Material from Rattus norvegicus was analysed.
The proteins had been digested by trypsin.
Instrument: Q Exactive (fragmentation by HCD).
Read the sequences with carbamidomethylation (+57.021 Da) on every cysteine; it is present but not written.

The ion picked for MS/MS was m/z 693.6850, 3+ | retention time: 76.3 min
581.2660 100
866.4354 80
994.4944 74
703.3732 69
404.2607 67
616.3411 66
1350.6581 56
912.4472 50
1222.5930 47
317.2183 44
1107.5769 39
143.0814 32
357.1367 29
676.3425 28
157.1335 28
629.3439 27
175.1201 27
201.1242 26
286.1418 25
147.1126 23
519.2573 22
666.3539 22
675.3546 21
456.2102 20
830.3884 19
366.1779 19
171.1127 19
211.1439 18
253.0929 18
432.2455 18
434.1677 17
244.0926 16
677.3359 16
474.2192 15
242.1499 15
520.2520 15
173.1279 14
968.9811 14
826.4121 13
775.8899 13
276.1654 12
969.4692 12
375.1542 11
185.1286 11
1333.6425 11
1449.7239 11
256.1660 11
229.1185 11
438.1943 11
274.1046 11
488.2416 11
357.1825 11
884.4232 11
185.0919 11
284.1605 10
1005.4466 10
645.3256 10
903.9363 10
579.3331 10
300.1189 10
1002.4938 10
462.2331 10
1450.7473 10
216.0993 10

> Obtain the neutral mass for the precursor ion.
Take the m/z, subtract 1.00728, multiply what remains by 3, and you get 2078.033 Da.

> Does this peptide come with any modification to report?
No, there is none to report.

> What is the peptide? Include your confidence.
1) AAIGDTTVQDIQYSPDTRK (confidence 0.99)

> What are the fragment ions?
[(866.4354, "y7"), (994.4944, "y8"), (703.3732, "y6"), (404.2607, "y3"), (616.3411, "y5"), (1350.6581, "y11"), (912.4472, "y16^2+"), (1222.5930, "y10"), (1107.5769, "y9"), (143.0814, "b2"), (157.1335, "int. AI-28"), (201.1242, "int. TV"), (286.1418, "int. IGD"), (147.1126, "y1"), (171.1127, "int. IG"), (244.0926, "int. QD"), (242.1499, "int. IQ"), (173.1279, "int. TV-28"), (968.9811, "y17^2+"), (826.4121, "y14^2+"), (775.8899, "y13^2+"), (185.1286, "int. AI"), (1333.6425, "y11-17"), (1449.7239, "y12"), (256.1660, "b3"), (229.1185, "int. DI"), (274.1046, "int. GDT"), (185.0919, "int. SP"), (903.9363, "y16-17^2+"), (300.1189, "int. SPD"), (216.0993, "int. QD-28")]

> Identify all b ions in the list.
b2 and b3.